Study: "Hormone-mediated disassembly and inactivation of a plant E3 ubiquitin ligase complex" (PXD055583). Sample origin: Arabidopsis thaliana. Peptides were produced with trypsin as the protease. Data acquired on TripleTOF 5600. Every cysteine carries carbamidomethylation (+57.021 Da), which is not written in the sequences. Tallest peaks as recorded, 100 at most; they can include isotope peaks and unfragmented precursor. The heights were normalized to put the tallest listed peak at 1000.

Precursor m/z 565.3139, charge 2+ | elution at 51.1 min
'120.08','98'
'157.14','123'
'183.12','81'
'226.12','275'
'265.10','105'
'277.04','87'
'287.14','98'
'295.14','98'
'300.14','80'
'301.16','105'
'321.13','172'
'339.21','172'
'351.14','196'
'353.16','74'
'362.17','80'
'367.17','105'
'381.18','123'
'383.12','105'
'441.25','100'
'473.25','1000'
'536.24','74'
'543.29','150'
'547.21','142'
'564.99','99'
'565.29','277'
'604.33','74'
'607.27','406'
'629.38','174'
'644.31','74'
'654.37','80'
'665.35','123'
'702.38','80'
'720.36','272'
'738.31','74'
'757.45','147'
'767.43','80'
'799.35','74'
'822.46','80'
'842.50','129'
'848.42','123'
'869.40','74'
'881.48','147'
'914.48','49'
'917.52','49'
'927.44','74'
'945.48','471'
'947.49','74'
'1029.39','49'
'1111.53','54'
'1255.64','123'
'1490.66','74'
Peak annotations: [(381.18, "y_3 +SM[Oxidation]K"), (607.27, "y_5 +PE"), (720.36, "y_6 +L"), (848.42, "y_7 +Q"), (945.48, "y_8 +P"), (473.25, "y_8 2+"), (881.48, "y_8-CH4SO"), (927.44, "y_8-H2O"), (157.14, "a_2"), (339.21, "LPQ internal")]
Shortlist:
- ALPQLPESM[Oxidation]K, probability 0.99
Modifications: oxidation on M9; Molecular formula: C49H84N12O16S; Theoretical neutral mass: 1128.5849 Da; Matched intensity: 40%; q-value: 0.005; Order taken from the database: A1-L2, P6-E7, S8-K10